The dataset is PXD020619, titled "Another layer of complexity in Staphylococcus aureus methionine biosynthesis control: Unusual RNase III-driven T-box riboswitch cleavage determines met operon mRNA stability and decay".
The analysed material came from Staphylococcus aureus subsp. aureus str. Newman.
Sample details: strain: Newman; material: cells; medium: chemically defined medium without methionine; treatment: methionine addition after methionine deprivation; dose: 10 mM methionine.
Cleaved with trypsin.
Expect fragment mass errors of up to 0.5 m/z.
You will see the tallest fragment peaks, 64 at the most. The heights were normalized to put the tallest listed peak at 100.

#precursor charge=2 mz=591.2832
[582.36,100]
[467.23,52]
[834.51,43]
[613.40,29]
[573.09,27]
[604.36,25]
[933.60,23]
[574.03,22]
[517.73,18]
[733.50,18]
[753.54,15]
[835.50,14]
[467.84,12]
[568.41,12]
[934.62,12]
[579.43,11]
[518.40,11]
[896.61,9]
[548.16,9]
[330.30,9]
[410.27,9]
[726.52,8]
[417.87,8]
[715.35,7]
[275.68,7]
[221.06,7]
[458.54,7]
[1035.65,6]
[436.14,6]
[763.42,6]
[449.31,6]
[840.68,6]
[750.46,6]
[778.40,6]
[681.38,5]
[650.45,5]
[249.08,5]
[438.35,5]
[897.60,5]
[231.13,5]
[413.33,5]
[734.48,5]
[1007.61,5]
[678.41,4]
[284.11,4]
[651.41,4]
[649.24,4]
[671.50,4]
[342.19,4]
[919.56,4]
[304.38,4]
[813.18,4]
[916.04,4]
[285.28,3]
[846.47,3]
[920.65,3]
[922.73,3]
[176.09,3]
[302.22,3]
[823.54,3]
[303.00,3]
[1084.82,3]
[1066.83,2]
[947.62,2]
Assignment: FTVTEHYER (confidence 0.99)
Intensity explained: 51%
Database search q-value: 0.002
Protein: D-alanine aminotransferase (dat, P63511)
Residues: 43-51
Species: Staphylococcus aureus
Stretches of unproven order: none
Ions assigned:
- b2-H2O, 231.13
- b2, 249.08
- y2, 304.38
- b3-H2O, 330.30
- y6++, 417.87
- y3, 467.23
- y8++, 517.73
- precursor-H2O++, 582.36
- y4, 604.36
- y5, 733.50
- y5 isotope, 734.48
- y6, 834.51
- y6 isotope, 835.50
- y7, 933.60
- y7 isotope, 934.62
- b8, 1007.61